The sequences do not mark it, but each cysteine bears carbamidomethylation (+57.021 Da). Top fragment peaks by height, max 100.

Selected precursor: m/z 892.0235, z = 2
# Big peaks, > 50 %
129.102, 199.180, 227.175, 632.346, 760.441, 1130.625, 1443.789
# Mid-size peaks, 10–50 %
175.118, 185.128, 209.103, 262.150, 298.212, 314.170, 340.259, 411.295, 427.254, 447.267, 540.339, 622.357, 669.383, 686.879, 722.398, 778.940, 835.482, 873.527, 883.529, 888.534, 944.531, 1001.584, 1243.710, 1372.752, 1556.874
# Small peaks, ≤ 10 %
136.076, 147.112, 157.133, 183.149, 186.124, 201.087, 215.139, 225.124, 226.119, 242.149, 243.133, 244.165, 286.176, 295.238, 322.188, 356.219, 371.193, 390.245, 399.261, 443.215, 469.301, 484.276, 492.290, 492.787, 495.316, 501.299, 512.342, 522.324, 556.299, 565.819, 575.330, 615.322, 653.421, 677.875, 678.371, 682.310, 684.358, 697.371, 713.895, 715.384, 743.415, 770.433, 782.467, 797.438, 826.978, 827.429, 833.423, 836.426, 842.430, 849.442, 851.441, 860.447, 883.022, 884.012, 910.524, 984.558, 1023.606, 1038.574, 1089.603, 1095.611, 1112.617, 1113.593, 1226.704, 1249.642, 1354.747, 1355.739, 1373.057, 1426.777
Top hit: ILLAELEQLKGQGKSR, probability 99%
Chemical formula: C78H139N23O24
Calculated monoisotopic mass: 1782.0363 Da
Precursor error: -2.2 ppm
Share of listed intensity explained: 79%
Bonds covered: 15 of 15
Protein's organism: Homo sapiens
Peaks accounted for: 157.133 LA-CO internal; 175.118 y1; 185.128 LA internal; 186.124 KG internal; 199.180 a2; 201.087 AE internal; 215.139 EL-CO internal; 225.124 EL-H2O internal; 227.175 b2; 242.149 QL internal; 243.133 EL internal; 262.150 y2; 298.212 LLA internal; 314.170 LAE internal; 340.259 b3; 371.193 LEQ internal; 390.245 y3; 411.295 b4; 427.254 LLAE internal; 443.215 AELE internal; 447.267 y4; 484.276 LEQL internal; 492.290 y9-H2O++; 492.787 y9-NH3++; 501.299 y9++; 512.342 a5; 522.324 b5-H2O; 540.339 b5; 565.819 y10++; 575.330 y5; 615.322 y6-NH3; 622.357 y11++; 632.346 y6; 653.421 b6; 677.875 y12-H2O++; 678.371 y12-NH3++; 686.879 y12++; 722.398 y13++; 743.415 y7-NH3; 760.441 y7; 770.433 y14-NH3++; 778.940 y14++; 782.467 b7; 835.482 y15++; 873.527 y8; 883.022 precursor-H2O++; 883.529 precursor-H2O++ M+1; 910.524 b8; 984.558 y9-NH3; 1001.584 y9; 1023.606 b9; 1112.617 y10-H2O; 1113.593 y10-NH3; 1130.625 y10; 1243.710 y11; 1354.747 y12-H2O; 1372.752 y12; 1443.789 y13; 1556.874 y14

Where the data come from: Species sampled: Homo sapiens. Proteomic study of a single rheumatoid arthritis patient with inadequate response to DMARDs, sampled before and after 4 months of IL6 receptor inhibition with tocilizumab. Five leukocyte populations (CD14, CD4, CD8, CD19, CD56) were isolated by positive enrichment and profiled, with three replicate runs per population and time point. Experimental condition: clinical group: rheumatoid arthritis; material: CD14+ monocytes; method: LC-MS/MS Q Exactive. Protease: trypsin. Precursors were fragmented using HCD.